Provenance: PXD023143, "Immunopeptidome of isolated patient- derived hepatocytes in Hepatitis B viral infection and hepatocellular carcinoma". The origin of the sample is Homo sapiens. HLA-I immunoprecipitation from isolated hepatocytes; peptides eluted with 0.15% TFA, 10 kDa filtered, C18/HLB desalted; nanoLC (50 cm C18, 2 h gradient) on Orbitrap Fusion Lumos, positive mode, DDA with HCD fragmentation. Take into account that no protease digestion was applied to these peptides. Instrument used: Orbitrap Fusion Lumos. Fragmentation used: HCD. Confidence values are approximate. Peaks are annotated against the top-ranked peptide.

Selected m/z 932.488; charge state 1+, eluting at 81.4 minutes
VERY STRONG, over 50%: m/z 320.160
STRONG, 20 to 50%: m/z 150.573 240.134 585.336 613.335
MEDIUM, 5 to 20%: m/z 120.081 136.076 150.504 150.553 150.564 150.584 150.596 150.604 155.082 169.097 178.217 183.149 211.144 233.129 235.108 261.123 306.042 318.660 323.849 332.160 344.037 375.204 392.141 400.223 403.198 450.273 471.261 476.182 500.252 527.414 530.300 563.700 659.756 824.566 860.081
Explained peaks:
320.160: y3 +PGF
530.300: y5 +PL
261.123: b2 +YP
332.160: b3 +A
403.198: b4 +A
500.252: b5 +P
613.335: b6 +L
233.129: a2
375.204: a4
585.336: a6
240.134: internal PAA
450.273: internal PAAPL
120.081: Imm-F
136.076: Imm-Y
Suggested sequence: YPAAPLPGF - 0.99
Modifications: none; Molecular formula: C47H65N9O11; Calculated mass: 931.4804 Da; Cleavages seen: 5 of 8; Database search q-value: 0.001; Protein: Galactokinase (GALK1, P51570); Measured neutral mass: 931.481 Da; Order not shown by the fragments: Y1-P2, P7-F9